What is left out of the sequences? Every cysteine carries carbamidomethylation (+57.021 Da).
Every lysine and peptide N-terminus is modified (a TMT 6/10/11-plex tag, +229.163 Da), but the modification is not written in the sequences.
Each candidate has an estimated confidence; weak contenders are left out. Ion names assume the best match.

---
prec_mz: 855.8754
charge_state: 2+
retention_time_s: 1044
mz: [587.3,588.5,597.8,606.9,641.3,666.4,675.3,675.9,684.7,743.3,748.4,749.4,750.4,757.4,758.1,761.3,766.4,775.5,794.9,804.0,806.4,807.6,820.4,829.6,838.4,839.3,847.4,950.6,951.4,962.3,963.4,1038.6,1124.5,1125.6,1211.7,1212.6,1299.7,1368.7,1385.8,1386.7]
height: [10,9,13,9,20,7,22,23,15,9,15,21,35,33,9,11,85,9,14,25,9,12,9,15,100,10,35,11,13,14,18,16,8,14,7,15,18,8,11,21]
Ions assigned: 587.3 y6 | 743.3 y8-H2O | 749.4 b5 | 761.3 y8 | 806.4 b6 | 950.6 b8 | 962.3 y11 | 1124.5 b10 | 1125.6 y12 | 1211.7 b11 | 1368.7 b13-NH3
Sequence: NQGGYGGSSSSSSYGS [0.90]
Molecular formula: C66[13C]4H104N19[15N]O30
Calculated monoisotopic mass: 1709.7332 Da
Bond coverage: 6 of 15
Order taken from the database: N1-G4, G7-S8, S12-S16

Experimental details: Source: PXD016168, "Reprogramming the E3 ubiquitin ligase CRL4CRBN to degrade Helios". Biological source: Homo sapiens. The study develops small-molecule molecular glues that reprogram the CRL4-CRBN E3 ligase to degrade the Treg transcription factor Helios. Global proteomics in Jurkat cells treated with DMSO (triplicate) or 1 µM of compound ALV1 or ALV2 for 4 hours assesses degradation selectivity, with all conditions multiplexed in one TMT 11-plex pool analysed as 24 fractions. Recorded for this sample: run type: fraction series; strain: Jurkat; material: cells; health: T-cell acute lymphoblastic leukemia cell line; time: 4 hours; tmt channels: vehicle (DMSO) x3, ALV1 1 µM, ALV2 1 µM; fraction: 20. Digested with trypsin. Instrument: Orbitrap Fusion Lumos; fragmentation: CID. Fragment tolerance: 0.5 m/z.